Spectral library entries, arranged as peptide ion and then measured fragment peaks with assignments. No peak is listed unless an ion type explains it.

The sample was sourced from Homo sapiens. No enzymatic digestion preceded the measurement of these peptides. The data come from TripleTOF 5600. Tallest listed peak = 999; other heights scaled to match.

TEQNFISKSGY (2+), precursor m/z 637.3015
120.081	214 [imm(F)]
136.076	157 [imm(Y)]
203.102	591 [a2]
231.097	462 [b2]
239.102	295 [y2]
303.164	154 [internal SKS]
326.131	197 [y3]
341.136	133 [b3-H2O]
359.151	203 [b3]
454.225	448 [y4]
456.172	191 [b4-NH3]
541.258	999 [y5]
603.240	122 [b5-NH3]
620.275	154 [b5]
654.340	423 [y6]
801.406	122 [y7]
915.464	107 [y8]
1025.507	199 [y9-H2O]
1026.461	127 [y9-NH3]
1043.500	195 [y9]
1273.587	144 [parent]
Assignment confidence: secure, 99%

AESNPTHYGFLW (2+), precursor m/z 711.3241
70.068	554 [imm(P)]
86.099	999 [imm(L/I)]
110.073	301 [imm(H)]
120.081	302 [imm(F)]
136.077	402 [imm(Y)]
159.092	305 [imm(W)]
173.091	982 [a2]
201.088	966 [b2]
205.098	992 [y1]
288.124	173 [b3]
318.179	311 [y2]
368.162	175 [internal YGF]
481.205	165 [b5-H2O]
702.321	144 [parent-H2O^2]
737.320	145 [b7]
822.377	179 [y6]
900.392	246 [b8]
957.404	384 [b9]
1020.477	345 [y8]
1104.482	917 [b10]
1189.558	194 [a11]
1217.546	684 [b11]
1221.545	246 [y10]
1421.638	229 [parent]
Assignment confidence: secure, 99%